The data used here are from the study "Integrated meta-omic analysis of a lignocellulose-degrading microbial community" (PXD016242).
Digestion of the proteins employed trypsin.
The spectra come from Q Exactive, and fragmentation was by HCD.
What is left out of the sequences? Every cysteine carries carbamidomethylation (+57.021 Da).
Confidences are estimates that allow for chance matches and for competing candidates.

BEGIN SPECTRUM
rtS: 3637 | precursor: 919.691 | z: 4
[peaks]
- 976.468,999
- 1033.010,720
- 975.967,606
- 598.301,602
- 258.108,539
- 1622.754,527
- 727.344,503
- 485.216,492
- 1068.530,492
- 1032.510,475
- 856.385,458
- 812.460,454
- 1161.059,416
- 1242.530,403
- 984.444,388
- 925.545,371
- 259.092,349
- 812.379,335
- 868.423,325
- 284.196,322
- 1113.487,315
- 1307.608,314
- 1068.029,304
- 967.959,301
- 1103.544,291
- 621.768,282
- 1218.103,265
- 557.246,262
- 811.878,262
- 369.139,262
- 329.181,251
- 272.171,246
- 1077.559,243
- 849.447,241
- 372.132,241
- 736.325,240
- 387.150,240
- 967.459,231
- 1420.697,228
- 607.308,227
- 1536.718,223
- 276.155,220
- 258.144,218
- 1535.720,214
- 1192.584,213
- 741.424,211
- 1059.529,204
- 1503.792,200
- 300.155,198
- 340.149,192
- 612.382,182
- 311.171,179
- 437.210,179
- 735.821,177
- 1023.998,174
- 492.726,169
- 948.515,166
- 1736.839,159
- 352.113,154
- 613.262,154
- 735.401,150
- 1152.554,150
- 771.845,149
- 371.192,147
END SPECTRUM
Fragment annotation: y2 +EK 276.16, y4 +W[Dioxidation]I 607.31, y5 +K 735.40, y6 +N 849.45, y7 +V 948.52, y8 +E 1077.56, y9 +D 1192.58, y10 +D 1307.61, y11 +L 1420.70, y12 +D 1535.72, y13 +S 1622.75, y13^2 811.88, y14^2 +L 868.42, y16^2 +NT 975.97, y17^2 +L 1032.51, y18^2 +A 1068.03, y19^2 +A 1103.54, y20^2 +D 1161.06, b3 +SM[Oxidation]H 372.13, b4 +L 485.22, b5 +L 598.30, b6 +E 727.34, b7 +E 856.39, b8 +Q 984.44, b8^2 492.73, b9 +E 1113.49, b9^2 557.25, b10 +E 1242.53, b10^2 621.77, b12^2 +LD 735.82, y2-H2O 258.14, y16-NH3^2 967.46, y17-NH3^2 1024.00, y20-NH3^2 1152.55, int. EQ 258.11, int. EE 259.09, int. LDA 300.16, int. LNT-H2O 311.17, int. LNT 329.18, int. EEQ-H2O 369.14, int. LDAA 371.19, int. EEQ 387.15, b12^2 isotope 736.33, y13^2 isotope 812.38, y16-NH3^2 isotope 967.96, y16^2 isotope 976.47, y17^2 isotope 1033.01, y18^2 isotope 1068.53, y12 isotope 1536.72
Ranked matches:
#1 SM[Oxidation]HLLEEQEELDAALNTLSDLDDEVNKW[Dioxidation]IEK 0.85
Modifications: oxidation on M2 and dioxidation on W28; Matched intensity: 82%; Bond coverage: 25 of 30; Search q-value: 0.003; Stretches of unproven order: S1-H3, N16-T17, W28-I29, E30-K31